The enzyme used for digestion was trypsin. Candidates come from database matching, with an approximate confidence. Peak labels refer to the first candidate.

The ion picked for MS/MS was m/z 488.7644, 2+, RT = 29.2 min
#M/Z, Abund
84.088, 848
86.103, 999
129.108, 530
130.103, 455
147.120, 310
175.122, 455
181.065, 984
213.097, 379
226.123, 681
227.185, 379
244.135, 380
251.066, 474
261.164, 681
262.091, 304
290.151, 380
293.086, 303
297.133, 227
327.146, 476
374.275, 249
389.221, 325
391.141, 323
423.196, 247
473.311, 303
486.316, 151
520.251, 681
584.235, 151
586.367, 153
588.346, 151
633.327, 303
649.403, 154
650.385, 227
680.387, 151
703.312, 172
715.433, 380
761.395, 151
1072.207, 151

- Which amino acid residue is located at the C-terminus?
  It is arginine (R).

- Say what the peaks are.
  - y(1), 175.122
- y(2), 290.151
- y(3), 389.221
- y(4), 520.251
- y(5), 633.327
- y(7), 761.395

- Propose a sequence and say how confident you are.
  KSGALMVDR [strong, 90%]